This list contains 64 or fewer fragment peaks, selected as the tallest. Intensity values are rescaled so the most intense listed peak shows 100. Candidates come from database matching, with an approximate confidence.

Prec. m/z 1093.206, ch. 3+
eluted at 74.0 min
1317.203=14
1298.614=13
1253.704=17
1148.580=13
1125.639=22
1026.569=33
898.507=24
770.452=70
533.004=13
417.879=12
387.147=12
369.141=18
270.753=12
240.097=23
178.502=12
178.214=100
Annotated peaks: {"y7": 770.452, "y9": 1026.569, "y8": 898.507, "b2-H2O": 240.097, "y10": 1125.639, "b3-H2O": 369.141, "y11": 1253.704, "b3": 387.147}
Ranked matches:
1. EQEMQEC[+57.0215]TTQIQYLK[+114.0429]QVQQPSVAQLR | tentative
Neutral mass: 3276.596 Da

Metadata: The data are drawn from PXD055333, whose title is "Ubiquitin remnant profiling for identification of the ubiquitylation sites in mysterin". Sample origin: Homo sapiens. The sample: strain: HEK293T; material: cells; genotype: mysterin RING finger mutant (H4014N) overexpression; extract: K-ε-GG ubiquitin remnant peptide enrichment. Enzymatic digestion was performed using trypsin. Instrument and fragmentation method: Orbitrap Fusion Lumos, HCD.